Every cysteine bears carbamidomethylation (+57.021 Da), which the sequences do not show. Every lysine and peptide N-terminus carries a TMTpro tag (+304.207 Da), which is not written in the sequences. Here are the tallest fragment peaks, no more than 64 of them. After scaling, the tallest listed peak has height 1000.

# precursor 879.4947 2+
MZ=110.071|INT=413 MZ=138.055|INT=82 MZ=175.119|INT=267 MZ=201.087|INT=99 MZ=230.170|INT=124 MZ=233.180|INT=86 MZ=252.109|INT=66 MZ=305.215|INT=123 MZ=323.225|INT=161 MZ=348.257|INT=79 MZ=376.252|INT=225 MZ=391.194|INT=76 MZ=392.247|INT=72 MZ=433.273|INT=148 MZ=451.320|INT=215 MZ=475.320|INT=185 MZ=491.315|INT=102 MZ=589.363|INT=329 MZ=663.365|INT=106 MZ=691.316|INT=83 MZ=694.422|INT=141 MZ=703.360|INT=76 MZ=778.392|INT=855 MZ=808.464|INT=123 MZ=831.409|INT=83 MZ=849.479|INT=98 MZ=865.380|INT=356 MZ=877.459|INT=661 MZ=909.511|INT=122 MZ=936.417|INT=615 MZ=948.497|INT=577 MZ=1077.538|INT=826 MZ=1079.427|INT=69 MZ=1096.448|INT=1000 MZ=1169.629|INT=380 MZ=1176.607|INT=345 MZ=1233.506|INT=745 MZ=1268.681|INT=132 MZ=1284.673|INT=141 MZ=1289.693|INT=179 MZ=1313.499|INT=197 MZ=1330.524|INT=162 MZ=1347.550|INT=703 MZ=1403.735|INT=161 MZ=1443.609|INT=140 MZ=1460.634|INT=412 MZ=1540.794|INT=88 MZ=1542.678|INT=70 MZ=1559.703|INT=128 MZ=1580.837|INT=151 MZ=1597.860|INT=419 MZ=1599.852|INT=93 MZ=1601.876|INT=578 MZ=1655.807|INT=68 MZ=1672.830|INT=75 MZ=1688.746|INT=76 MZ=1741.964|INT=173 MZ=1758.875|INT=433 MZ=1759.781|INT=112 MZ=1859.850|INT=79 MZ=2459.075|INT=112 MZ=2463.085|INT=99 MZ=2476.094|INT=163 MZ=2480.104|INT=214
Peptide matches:
- AVNPYTNGWK | 90%
Calculated mass: 1756.9757 Da
Matched intensity: 13%
Bonds covered: 7 of 9
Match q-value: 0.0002
Precursor neutral mass: 1756.975 Da
Matched peaks: 451.320 y1; 694.422 y3; 808.464 y4; 909.511 y5; 1169.629 y7; 376.252 b1; 475.320 b2; 589.363 b3; 849.479 b5; 348.257 a1; 305.215 tag ion

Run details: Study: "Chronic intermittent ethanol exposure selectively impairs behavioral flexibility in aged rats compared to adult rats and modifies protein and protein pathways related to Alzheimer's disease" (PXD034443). The sample was obtained from Rattus norvegicus. The sample was digested using trypsin. Instrument for these spectra: Q Exactive HF.